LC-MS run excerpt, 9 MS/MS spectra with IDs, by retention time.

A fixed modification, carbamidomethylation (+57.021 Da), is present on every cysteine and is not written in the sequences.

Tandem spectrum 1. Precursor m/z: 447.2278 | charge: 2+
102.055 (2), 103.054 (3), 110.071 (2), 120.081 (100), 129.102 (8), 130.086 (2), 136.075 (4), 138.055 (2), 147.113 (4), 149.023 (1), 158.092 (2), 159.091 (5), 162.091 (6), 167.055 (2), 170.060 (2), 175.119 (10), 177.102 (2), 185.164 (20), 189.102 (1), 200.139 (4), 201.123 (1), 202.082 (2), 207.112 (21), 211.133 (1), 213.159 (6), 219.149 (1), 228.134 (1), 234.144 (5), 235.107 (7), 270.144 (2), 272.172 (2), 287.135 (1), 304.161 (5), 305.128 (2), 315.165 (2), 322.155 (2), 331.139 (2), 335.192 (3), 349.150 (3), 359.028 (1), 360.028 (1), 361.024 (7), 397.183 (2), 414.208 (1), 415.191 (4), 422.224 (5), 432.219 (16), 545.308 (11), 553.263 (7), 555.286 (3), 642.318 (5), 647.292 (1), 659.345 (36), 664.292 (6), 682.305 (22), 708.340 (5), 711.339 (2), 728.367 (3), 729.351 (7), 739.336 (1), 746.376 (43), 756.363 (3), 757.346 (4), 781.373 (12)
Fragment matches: 102.055 (imm E), 120.081 (imm F), 158.092 (y1-NH3), 175.119 (y1), 200.139 (int NI-CO), 202.082 (int SN), 207.112 (a2), 228.134 (int NI), 235.107 (b2), 287.135 (y2-NH3), 304.161 (y2), 315.165 (int SNI), 331.139 (b3-H2O), 349.150 (b3), 414.208 (y3-H2O), 415.191 (y3-NH3), 432.219 (y3), 545.308 (y4), 642.318 (y5-NH3), 659.345 (y5), 728.367 (y6-H2O), 729.351 (y6-NH3), 746.376 (y6)
Best hit: FSNIQER
Est. probability: 99%
PTMs: none
Explained intensity: 63%
Neutral mass: 892.441 Da
Order not shown by the fragments: none
Further peaks fit a co-eluting peptide: IVEMSTSK (2+), giving 147.113 (y1), 213.159 (b2), 234.144 (y2), 335.192 (y3), 422.224 (y4), 553.263 (y5), 682.305 (y6), 781.373 (y7)

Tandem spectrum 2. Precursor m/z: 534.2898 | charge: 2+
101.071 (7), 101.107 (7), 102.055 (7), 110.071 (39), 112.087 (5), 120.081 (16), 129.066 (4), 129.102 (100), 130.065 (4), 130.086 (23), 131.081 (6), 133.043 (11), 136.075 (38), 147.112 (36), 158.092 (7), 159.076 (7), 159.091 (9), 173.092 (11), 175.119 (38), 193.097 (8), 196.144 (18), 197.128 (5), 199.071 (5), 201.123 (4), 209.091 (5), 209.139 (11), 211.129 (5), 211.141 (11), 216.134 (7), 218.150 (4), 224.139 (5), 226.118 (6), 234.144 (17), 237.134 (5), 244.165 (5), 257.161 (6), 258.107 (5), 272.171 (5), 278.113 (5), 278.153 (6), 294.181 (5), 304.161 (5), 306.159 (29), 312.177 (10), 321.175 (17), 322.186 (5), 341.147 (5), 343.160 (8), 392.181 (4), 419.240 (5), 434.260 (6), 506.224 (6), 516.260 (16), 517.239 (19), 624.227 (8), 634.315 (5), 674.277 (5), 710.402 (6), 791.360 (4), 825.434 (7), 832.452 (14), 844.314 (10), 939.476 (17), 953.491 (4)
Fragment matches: 101.107 (a1), 129.102 (y1-H2O), 130.086 (y1-NH3), 136.075 (imm Y), 147.112 (y1), 216.134 (y2-H2O), 226.118 (b2-NH3), 234.144 (y2), 321.175 (y3), 341.147 (b3-NH3), 343.160 (int NDL), 392.181 (int DLY), 434.260 (y4), 506.224 (int NDLY), 634.315 (b5), 710.402 (y6), 825.434 (y7), 939.476 (y8)
Best hit: KNDLYISSK
Est. probability: 99%
PTMs: none
Explained intensity: 42%
Neutral mass: 1066.565 Da
Order not shown by the fragments: L4-Y5

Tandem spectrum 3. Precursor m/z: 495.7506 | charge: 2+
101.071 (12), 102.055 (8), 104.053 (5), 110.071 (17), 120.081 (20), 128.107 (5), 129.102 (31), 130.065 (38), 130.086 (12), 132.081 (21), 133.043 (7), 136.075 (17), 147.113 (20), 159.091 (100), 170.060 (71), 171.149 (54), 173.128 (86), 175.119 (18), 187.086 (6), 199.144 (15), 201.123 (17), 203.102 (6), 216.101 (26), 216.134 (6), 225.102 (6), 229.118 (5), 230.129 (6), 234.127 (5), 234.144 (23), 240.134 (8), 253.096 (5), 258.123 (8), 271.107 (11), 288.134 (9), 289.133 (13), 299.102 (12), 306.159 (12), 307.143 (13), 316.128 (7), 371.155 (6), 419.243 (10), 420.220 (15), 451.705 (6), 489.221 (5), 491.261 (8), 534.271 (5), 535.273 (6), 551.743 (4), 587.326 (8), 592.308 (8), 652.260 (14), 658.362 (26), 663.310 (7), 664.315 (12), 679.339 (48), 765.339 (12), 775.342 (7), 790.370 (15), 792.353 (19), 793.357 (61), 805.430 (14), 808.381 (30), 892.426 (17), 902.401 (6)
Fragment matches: 102.055 (imm E), 104.053 (imm M), 171.149 (a2), 175.119 (y1), 199.144 (b2), 289.133 (y2-NH3), 306.159 (y2), 419.243 (y3), 534.271 (y4), 663.310 (y5), 792.353 (y6)
Best hit: VVEEDLMR
Est. probability: 90%
PTMs: none
Explained intensity: 15%
Neutral mass: 989.487 Da
Order not shown by the fragments: none

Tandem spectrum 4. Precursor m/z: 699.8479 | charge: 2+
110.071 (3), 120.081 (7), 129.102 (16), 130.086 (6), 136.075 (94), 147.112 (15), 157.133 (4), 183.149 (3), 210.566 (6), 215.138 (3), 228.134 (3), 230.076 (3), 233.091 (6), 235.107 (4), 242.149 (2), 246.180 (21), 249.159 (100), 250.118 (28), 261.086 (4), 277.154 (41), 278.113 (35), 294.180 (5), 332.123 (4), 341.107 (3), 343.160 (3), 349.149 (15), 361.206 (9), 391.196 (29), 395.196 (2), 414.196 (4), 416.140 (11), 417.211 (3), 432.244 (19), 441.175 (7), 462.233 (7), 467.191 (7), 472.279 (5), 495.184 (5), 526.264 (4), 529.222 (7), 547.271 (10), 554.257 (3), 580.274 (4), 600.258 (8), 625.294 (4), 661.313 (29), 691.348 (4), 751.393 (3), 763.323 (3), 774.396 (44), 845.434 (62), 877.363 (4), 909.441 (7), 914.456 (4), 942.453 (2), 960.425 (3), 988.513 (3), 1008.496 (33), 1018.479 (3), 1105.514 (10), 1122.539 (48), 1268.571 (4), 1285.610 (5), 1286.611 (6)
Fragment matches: 129.102 (y1-H2O), 130.086 (y1-NH3), 136.075 (imm Y), 147.112 (y1), 228.134 (int LN), 230.076 (int ND), 235.107 (int YA), 246.180 (y2), 249.159 (a2), 250.118 (int YN-CO), 277.154 (b2), 278.113 (int YN), 343.160 (int LND), 349.149 (int NYA), 361.206 (y3), 391.196 (b3), 414.196 (int ALND), 416.140 (int NDAD), 432.244 (y4), 441.175 (int YNY), 462.233 (int NYAL), 526.264 (a4), 547.271 (y5), 554.257 (b4), 625.294 (b5), 661.313 (y6), 774.396 (y7), 845.434 (y8), 1008.496 (y9), 1105.514 (y10-NH3), 1122.539 (y10), 1268.571 (y11-NH3), 1285.610 (y11), 1286.611 (y11 M+1)
Best hit: LYNYALNDADVK
Est. probability: 99%
PTMs: none
Explained intensity: 85%
Neutral mass: 1397.681 Da
Order not shown by the fragments: none

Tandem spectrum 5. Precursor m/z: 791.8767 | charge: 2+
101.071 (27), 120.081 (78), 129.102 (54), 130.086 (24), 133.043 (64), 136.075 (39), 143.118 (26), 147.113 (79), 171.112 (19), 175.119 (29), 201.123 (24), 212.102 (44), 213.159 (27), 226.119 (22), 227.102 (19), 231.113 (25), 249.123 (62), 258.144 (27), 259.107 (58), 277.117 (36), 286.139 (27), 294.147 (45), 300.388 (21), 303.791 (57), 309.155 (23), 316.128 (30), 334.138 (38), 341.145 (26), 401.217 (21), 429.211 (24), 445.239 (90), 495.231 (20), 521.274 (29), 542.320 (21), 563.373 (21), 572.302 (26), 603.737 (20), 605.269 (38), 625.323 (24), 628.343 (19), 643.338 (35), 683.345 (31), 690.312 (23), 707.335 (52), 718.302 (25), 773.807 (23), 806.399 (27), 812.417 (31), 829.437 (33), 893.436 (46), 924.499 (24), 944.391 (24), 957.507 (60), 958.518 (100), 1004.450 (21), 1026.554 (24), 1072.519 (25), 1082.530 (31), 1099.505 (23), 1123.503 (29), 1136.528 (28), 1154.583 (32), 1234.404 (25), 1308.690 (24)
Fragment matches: 101.071 (imm Q), 120.081 (imm F), 129.102 (y1-H2O), 130.086 (y1-NH3), 147.113 (y1), 249.123 (a2), 258.144 (int SVA), 259.107 (b2-H2O), 277.117 (b2), 286.139 (int GLD), 294.147 (y2), 316.128 (b3-H2O), 334.138 (b3), 429.211 (b4-H2O), 521.274 (y4), 572.302 (y5-CH4SO), 643.338 (y6-CH4SO), 690.312 (b6), 707.335 (y6), 806.399 (y7), 829.437 (y8-CH4SO), 893.436 (y8), 1072.519 (y10-CH4SO), 1136.528 (y10)
Best hit: EFGLDQSVADNIM[Oxidation]K
Est. probability: 99%
PTMs: oxidation on M13
Explained intensity: 42%
Neutral mass: 1581.739 Da
Order not shown by the fragments: E1-F2, D5-Q6, A9-D10, N11-I12

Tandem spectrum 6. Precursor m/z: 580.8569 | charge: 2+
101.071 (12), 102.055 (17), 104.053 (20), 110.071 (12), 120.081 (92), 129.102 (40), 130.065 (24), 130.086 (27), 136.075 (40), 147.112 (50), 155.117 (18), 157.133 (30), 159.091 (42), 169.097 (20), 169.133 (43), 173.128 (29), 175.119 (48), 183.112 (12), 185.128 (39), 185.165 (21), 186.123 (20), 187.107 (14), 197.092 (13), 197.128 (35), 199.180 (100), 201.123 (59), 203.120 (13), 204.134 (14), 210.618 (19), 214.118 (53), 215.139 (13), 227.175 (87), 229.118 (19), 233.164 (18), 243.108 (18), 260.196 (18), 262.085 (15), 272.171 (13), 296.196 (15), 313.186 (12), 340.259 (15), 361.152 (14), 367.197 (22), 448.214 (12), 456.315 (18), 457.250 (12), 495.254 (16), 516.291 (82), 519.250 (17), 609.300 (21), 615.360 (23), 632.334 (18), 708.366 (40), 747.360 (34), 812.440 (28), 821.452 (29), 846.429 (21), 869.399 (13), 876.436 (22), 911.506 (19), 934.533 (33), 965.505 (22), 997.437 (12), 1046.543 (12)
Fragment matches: 129.102 (y1-H2O), 130.086 (y1-NH3), 136.075 (imm Y), 147.112 (y1), 186.123 (y2-H2O), 187.107 (y2-NH3), 199.180 (a2), 204.134 (y2), 227.175 (b2), 243.108 (int NGA), 340.259 (b3), 367.197 (y3), 495.254 (y5), 609.300 (y6), 708.366 (y7), 821.452 (y8), 934.533 (y9)
Best hit: LLLIVNGAYGK
Est. probability: 99%
PTMs: none
Explained intensity: 33%
Neutral mass: 1159.699 Da
Order not shown by the fragments: G7-A8

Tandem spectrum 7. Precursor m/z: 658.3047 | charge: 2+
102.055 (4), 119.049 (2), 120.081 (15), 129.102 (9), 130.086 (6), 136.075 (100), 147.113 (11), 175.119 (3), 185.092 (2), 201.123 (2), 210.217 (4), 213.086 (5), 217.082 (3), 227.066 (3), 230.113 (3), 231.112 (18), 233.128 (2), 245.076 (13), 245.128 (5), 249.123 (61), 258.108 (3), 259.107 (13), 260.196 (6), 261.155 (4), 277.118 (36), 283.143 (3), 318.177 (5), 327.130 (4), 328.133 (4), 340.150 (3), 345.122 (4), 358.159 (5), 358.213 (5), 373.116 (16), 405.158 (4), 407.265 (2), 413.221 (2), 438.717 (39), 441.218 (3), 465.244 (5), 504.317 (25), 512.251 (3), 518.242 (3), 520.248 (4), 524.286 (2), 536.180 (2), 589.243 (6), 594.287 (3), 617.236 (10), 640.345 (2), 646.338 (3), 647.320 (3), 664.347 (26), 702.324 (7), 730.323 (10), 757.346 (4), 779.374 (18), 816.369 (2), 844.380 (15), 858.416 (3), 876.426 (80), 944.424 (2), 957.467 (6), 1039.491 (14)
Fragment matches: 102.055 (a1), 120.081 (imm F), 129.102 (y1-H2O), 130.086 (y1-NH3), 136.075 (imm Y), 147.113 (y1), 185.092 (int PD-CO), 213.086 (int PD), 245.128 (int PF), 249.123 (a2), 259.107 (b2-H2O), 260.196 (y2), 277.118 (b2), 358.213 (int PFL), 373.116 (int PDC), 405.158 (int CPF), 407.265 (y3), 438.717 (y7^2+), 504.317 (y4), 518.242 (int CPFL), 520.248 (y8^2+), 536.180 (int YPDC), 617.236 (int PDCPF), 647.320 (y5-NH3), 664.347 (y5), 730.323 (int PDCPFL), 779.374 (y6), 858.416 (y7-H2O), 876.426 (y7), 1039.491 (y8)
Best hit: EFYPDCPFLK
Est. probability: 99%
PTMs: only the fixed ones
Explained intensity: 78%
Neutral mass: 1314.595 Da
Order not shown by the fragments: E1-F2

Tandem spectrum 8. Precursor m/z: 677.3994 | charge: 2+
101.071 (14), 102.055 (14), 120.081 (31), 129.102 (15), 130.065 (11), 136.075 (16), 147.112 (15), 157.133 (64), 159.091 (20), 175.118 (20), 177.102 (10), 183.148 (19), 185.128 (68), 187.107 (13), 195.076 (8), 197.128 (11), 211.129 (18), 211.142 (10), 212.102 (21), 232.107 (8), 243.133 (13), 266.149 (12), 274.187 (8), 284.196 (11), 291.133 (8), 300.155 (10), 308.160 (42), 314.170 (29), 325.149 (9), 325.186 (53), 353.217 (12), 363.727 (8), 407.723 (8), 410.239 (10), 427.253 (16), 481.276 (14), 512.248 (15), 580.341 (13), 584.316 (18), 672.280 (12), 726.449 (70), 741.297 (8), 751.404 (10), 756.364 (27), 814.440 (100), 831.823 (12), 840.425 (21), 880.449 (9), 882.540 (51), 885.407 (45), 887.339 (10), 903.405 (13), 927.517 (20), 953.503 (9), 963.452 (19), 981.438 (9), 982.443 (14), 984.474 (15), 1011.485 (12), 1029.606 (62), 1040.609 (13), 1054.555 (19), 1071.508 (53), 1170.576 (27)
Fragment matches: 101.071 (imm Q), 120.081 (imm F), 129.102 (y1-H2O), 147.112 (y1), 195.076 (b2-NH3), 212.102 (b2), 308.160 (b3-NH3), 325.186 (b3), 363.727 (y7^2+), 410.239 (int PLAQ), 481.276 (int PLAQA), 512.248 (b5-NH3), 580.341 (int PLAQAV), 726.449 (y7), 882.540 (y9), 1029.606 (y10)
Best hit: NPIFGVPLAQAVK
Est. probability: 90%
PTMs: none
Explained intensity: 32%
Neutral mass: 1352.784 Da
Order not shown by the fragments: N1-P2, G5-V6, P7-V12
Further peaks fit a co-eluting peptide: AIVSVEGDYFVR (2+), giving 175.118 (y1), 185.128 (b2), 274.187 (y2), 284.196 (b3), 584.316 (y4), 756.364 (y6), 885.407 (y7), 984.474 (y8), 1071.508 (y9), 1170.576 (y10)

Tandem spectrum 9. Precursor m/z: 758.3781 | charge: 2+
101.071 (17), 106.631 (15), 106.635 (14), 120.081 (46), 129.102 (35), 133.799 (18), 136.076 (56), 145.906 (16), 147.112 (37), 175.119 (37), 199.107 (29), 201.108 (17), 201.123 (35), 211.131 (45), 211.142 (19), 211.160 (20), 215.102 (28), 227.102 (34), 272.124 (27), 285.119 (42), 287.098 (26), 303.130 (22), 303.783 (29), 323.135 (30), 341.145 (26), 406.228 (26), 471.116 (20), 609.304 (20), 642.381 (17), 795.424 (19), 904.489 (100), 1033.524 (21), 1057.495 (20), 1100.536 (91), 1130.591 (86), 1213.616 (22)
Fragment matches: 120.081 (imm F), 129.102 (y1-H2O), 147.112 (y1), 215.102 (b2), 272.124 (b3), 287.098 (int DGN), 323.135 (int NPE-H2O), 341.145 (int NPE), 609.304 (y4), 904.489 (y7), 1033.524 (y8), 1130.591 (y9)
Best hit: VDGNPEPVVEWFK
Est. probability: 99%
PTMs: none
Explained intensity: 41%
Neutral mass: 1514.742 Da
Order not shown by the fragments: V1-D2, P7-V9, E10-F12

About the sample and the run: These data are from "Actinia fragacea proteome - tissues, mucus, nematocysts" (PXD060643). The sample was taken from Actinia fragacea. Recorded for this sample: material: nematocysts; extract: SDT buffer protein extract, trypsin digest. The digest was prepared with trypsin. Which instrument? Q Exactive HF.